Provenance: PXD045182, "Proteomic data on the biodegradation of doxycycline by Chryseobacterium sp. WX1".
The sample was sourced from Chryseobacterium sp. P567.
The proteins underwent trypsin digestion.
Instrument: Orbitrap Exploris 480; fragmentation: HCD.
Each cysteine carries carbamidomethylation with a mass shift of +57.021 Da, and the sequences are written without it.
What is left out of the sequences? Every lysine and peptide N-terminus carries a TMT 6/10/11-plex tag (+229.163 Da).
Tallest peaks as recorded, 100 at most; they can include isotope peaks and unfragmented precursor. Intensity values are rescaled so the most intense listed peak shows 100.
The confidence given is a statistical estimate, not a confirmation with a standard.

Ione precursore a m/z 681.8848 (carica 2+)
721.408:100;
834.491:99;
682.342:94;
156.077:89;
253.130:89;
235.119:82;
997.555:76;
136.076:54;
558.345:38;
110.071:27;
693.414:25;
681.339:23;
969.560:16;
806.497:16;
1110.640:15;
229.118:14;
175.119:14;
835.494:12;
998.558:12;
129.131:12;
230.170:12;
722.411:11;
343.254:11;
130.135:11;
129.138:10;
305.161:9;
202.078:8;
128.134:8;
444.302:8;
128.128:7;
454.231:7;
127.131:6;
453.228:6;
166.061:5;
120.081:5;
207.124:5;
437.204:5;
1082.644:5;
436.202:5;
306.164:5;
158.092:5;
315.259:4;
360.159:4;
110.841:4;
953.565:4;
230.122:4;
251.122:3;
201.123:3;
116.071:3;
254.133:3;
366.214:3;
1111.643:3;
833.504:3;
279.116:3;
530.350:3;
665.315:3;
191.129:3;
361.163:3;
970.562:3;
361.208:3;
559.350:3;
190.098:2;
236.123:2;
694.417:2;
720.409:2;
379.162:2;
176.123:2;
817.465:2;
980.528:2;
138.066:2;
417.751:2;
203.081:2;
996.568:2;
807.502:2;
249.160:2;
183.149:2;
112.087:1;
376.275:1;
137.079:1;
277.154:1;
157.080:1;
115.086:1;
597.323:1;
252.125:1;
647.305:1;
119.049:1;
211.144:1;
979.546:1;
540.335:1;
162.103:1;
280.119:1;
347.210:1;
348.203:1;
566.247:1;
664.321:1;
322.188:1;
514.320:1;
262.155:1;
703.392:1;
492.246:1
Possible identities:
#1 LTNYIYLPH 99%
Molecular formula: C63[13C]4H100N13[15N]O16; Theoretical neutral mass: 1361.7546 Da; Error: +0.3 ppm; Bond coverage: 8 of 8; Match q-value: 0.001; Protein: Spore protein YkvP/CgeB glycosyl transferase-like domain-containing protein (EU348_01750, A0A411DHW5); Location: 142-150; Order not shown by the fragments: none
Peaks accounted for: 110.071 is Imm-H | 127.131 is reporter ion | 128.128 is reporter ion | 128.134 is reporter ion | 129.131 is reporter ion | 129.138 is reporter ion | 130.135 is reporter ion | 136.076 is Imm-Y | 137.079 is Imm-Y isotope | 138.066 is y1-H2O | 156.077 is y1 | 157.080 is y1 isotope | 183.149 is int(LP-CO) | 211.144 is int(LP) | 230.170 is whole tag | 235.119 is y2-H2O | 236.123 is y2-H2O isotope | 249.160 is int(YI-CO) | 253.130 is y2 | 254.133 is y2 isotope | 277.154 is int(YI) | 315.259 is a1 | 343.254 is b1 | 348.203 is y3-H2O | 366.214 is y3 | 379.162 is int(TNY) | 444.302 is b2 | 492.246 is int(TNYI) | 530.350 is a3 | 540.335 is b3-H2O | 558.345 is b3 | 559.350 is b3 isotope | 693.414 is a4 | 694.417 is a4 isotope | 703.392 is b4-H2O | 721.408 is b4 | 722.411 is b4 isotope | 806.497 is a5 | 807.502 is a5 isotope | 817.465 is b5-NH3 | 834.491 is b5 | 835.494 is b5 isotope | 969.560 is a6 | 970.562 is a6 isotope | 979.546 is b6-H2O | 980.528 is b6-NH3 | 997.555 is b6 | 998.558 is b6 isotope | 1082.644 is a7 | 1110.640 is b7 | 1111.643 is b7 isotope